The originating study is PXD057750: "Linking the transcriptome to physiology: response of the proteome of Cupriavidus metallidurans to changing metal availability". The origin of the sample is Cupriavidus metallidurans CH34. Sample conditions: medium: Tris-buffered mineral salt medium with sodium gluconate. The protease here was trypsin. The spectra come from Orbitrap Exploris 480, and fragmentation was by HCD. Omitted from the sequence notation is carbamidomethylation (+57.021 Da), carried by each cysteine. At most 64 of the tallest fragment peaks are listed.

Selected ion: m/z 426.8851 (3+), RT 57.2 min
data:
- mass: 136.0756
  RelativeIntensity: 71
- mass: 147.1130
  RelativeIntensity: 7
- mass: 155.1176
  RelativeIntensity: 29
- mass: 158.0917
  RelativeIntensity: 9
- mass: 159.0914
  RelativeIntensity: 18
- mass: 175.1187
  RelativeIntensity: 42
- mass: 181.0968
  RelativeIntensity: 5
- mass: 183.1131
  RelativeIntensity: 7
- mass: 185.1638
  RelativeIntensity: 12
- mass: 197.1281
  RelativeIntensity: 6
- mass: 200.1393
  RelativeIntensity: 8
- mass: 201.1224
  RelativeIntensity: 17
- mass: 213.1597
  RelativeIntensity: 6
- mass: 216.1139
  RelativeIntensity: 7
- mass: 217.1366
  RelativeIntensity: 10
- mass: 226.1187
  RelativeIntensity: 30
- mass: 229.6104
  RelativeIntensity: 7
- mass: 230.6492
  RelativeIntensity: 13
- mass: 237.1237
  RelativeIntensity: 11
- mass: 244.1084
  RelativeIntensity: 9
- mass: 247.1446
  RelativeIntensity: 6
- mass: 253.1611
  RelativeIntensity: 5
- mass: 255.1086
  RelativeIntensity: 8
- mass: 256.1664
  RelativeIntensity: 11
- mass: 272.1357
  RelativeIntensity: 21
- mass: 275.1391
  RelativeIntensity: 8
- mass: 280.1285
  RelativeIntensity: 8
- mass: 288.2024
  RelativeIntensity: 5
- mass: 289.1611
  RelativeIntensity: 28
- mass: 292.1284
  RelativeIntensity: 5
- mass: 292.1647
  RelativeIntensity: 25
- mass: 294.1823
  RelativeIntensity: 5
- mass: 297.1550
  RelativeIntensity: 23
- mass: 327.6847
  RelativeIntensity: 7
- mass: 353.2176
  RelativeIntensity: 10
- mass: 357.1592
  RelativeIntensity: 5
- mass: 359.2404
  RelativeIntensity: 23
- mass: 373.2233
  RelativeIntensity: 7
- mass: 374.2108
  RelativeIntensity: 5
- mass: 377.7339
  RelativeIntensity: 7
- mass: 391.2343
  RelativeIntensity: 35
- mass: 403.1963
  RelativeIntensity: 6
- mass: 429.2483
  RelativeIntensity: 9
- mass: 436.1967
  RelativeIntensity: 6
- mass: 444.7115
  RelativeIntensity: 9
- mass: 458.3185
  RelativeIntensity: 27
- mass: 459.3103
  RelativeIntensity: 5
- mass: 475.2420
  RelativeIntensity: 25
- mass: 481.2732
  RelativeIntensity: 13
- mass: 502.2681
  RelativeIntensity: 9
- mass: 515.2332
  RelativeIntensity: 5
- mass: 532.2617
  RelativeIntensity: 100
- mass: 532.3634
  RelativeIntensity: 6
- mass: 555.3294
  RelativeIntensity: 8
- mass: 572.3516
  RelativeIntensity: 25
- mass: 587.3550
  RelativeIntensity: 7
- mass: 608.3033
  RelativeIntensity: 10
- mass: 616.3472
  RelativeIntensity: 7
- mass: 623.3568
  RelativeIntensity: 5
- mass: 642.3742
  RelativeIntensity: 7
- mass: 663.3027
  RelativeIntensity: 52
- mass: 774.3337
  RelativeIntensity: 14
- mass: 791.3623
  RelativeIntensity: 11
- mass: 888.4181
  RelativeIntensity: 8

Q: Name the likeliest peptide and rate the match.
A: {"YKVPQMGWNR": "99%"}

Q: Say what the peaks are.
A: y1 (175.1187), y2 (289.1611), y3 (475.2420), y4 (532.2617), y5 (663.3027), y6 (791.3623), y7 (888.4181), y7++ (444.7115), b2 (292.1647), b3 (391.2343), b5 (616.3472), y1-NH3 (158.0917), y2-NH3 (272.1357), y3-NH3++ (229.6104), y4-NH3 (515.2332), y6-NH3 (774.3337), y7-NH3++ (436.1967), b2-NH3 (275.1391), b3-H2O (373.2233), b3-NH3 (374.2108), internal VP (197.1281), internal GW-CO (216.1139), internal PQ (226.1187), internal GW (244.1084), internal PQM (357.1592), Y immonium (136.0756), W immonium (159.0914)

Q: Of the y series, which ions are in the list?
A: y1, y2, y3, y4, y5, y6 and y7.

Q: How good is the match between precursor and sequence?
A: Taking 426.8852 as the calculated m/z, the error equals -0.3 ppm.

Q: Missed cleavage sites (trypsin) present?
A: 1 (after K2).

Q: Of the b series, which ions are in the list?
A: b2, b3 and b5.